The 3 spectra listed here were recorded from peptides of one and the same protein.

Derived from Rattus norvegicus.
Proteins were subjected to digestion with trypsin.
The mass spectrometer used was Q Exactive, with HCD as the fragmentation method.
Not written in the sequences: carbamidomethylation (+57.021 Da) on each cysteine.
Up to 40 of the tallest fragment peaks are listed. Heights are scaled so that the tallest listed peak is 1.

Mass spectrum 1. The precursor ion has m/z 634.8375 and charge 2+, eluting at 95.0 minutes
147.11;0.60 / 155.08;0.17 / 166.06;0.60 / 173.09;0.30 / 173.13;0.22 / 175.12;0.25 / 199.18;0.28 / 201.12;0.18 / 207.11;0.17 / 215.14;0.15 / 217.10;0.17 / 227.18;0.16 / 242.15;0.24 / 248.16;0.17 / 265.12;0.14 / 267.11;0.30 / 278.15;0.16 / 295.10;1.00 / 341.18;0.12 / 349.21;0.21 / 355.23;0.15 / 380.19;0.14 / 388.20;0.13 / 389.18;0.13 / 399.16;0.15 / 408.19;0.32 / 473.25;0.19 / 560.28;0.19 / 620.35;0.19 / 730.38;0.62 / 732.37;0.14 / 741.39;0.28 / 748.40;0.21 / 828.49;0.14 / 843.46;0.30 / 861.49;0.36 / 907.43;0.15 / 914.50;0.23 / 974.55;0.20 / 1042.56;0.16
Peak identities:
mz,ion
147.11,y(1)
278.15,y(2)
620.35,y(5)
748.40,y(6)
861.49,y(7)
974.55,y(8)
166.06,b(1)
295.10,b(2)
408.19,b(3)
388.20,y(3)-H2O
389.18,y(3)-NH3
730.38,y(6)-H2O
843.46,y(7)-H2O
732.37,b(6)-H2O
267.11,a(2)
380.19,a(3)
199.18,int. II-CO
215.14,int. TL
227.18,int. II
242.15,int. IQ
355.23,int. IIQ
Shortlist:
* [+27.9949]-HEIIQTLQMK - probable

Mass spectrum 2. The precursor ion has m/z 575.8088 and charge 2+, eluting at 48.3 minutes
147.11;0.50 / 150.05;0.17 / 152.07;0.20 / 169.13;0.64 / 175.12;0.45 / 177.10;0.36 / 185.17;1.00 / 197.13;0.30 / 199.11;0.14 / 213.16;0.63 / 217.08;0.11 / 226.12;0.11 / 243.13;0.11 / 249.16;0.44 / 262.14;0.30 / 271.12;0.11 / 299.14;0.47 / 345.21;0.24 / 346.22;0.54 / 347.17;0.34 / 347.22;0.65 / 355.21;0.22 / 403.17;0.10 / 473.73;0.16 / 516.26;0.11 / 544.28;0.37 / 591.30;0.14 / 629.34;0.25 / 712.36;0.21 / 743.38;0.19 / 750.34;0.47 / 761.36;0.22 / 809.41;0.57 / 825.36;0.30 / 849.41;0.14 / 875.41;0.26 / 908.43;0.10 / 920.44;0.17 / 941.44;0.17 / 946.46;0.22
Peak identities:
mz,ion
147.11,y(1)
355.21,y(3)
712.36,y(6)
809.41,y(7)
213.16,b(2)
920.44,y(8)-H2O
185.17,a(2)
Shortlist:
* VIEPN[+0.9840]EIHAK - probable

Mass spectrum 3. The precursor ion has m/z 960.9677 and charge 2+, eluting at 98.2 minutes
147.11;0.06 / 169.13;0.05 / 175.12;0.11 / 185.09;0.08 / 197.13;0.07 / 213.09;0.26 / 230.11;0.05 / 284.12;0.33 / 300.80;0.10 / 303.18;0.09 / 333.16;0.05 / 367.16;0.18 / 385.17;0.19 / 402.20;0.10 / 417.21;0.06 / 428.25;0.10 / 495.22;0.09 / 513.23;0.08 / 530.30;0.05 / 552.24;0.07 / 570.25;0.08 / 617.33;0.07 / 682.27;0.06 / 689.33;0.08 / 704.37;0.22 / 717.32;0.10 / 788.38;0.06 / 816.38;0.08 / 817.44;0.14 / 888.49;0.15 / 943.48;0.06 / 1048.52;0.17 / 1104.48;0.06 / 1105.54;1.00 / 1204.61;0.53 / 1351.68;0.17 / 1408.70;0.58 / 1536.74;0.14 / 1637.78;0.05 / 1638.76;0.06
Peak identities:
mz,ion
175.12,y(1)
303.18,y(2)
530.30,y(4)
617.33,y(5)
704.37,y(6)
817.44,y(7)
888.49,y(8)
1048.52,y(9)
1105.54,y(10)
1204.61,y(11)
1351.68,y(12)
1408.70,y(13)
1536.74,y(14)
1637.78,y(15)
213.09,b(2)
284.12,b(3)
385.17,b(4)
513.23,b(5)
570.25,b(6)
717.32,b(7)
816.38,b(8)
1104.48,b(11)
367.16,b(4)-H2O
495.22,b(5)-H2O
552.24,b(6)-H2O
185.09,a(2)
689.33,a(7)
230.11,int. TQ
333.16,int. QGF
402.20,int. LSSN
Shortlist:
* PDATQGFVGCALSSNIQR - confident

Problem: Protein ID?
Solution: Methanethiol oxidase (Selenbp1, Q8VIF7).

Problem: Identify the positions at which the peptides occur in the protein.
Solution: VIEPNEIHAK (121-130), HEIIQTLQMK (236-245), PDATQGFVGCALSSNIQR (259-276).

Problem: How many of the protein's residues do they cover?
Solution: The sequence coverage is 38 of 472 residues, equal to 8%.